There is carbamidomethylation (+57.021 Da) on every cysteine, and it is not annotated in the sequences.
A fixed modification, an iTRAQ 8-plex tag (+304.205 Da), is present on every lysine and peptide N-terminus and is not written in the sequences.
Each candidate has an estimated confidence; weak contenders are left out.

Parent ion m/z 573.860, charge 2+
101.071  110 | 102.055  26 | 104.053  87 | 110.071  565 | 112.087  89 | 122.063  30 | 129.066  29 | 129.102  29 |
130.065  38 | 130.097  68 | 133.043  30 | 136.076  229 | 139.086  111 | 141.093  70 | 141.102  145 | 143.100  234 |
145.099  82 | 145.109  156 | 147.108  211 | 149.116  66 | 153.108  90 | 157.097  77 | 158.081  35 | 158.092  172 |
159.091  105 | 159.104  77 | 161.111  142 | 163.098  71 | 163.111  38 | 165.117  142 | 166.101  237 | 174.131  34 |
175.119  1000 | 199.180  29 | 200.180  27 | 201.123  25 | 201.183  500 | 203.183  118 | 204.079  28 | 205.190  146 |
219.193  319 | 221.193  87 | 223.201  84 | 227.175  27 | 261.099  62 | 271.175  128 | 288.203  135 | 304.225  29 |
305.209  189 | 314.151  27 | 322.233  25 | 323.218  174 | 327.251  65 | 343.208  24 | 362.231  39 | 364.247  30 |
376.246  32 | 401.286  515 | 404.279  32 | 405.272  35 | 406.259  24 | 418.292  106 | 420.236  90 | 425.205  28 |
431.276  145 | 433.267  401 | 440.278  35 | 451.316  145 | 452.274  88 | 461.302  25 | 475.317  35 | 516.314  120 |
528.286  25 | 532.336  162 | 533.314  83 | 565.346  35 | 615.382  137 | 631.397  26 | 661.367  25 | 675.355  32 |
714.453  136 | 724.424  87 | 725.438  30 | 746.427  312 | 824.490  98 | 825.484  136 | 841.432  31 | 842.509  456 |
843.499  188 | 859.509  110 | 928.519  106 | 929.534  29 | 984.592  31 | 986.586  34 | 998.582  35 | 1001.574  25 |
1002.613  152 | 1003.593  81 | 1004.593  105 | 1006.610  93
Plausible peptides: {"QVVDLIR": 0.50, "QVVDLLR": 0.50}
Marked peaks for the leading candidate: [(175.12, "y1"), (288.20, "y2"), (401.29, "y3"), (516.31, "y4"), (615.38, "y5"), (714.45, "y6"), (433.27, "b1"), (532.34, "b2"), (631.40, "b3"), (746.43, "b4"), (859.51, "b5"), (158.09, "y1-NH3"), (271.18, "y2-NH3"), (842.51, "b5-NH3"), (405.27, "a1"), (565.35, "prec-NH3++"), (101.07, "Imm-Q"), (112.09, "Imm-R-NH3")]

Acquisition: Cleavage enzyme: trypsin. Instrument | Q Exactive.